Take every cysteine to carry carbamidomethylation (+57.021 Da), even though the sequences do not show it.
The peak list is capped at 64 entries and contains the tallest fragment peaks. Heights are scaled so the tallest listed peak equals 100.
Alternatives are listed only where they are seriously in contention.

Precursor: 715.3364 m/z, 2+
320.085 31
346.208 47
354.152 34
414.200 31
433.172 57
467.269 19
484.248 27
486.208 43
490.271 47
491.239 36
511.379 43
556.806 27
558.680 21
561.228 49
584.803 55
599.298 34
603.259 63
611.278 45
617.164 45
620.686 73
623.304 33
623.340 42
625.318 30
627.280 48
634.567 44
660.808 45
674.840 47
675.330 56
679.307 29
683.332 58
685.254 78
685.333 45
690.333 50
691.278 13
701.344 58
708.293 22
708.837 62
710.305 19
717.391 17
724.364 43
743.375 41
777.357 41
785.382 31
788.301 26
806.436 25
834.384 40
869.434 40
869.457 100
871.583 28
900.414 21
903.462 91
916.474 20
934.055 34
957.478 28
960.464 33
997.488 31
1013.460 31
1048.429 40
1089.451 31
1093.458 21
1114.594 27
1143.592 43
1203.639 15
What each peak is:
- 683.332: prec-CH4SO++
- 433.172: b4+
- 561.228: b5+
- 490.271: y4-H2O+
- 869.434: y7+
- 491.239: y4-NH3+
- 623.304: y5+
- 320.085: b3+
- 997.488: y8+
- 708.293: b6+
- 691.278: b6-NH3+
Interpretation: M[Oxidation]GDLQFVDTM[Oxidation]IK
Posterior probability: 90%
Other contenders: none found
Modifications: oxidation on M1 and oxidation on M10; Molecular formula: C61H100N14O21S2; Calculated mass: 1428.6629 Da; Explained intensity: 17%; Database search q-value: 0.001; Protein match: Acetyl-CoA acetyltransferase (CCNA_00544, A0A0H3C5Q0); Protein positions: 133-144; Taxon: Caulobacter vibrioides; Order taken from the database: M1-D3, D8-K12

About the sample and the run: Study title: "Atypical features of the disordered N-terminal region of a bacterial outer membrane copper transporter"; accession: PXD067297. Source organism: Caulobacter vibrioides NA1000. Enzyme used for proteolysis: trypsin. The instrument used was timsTOF Pro.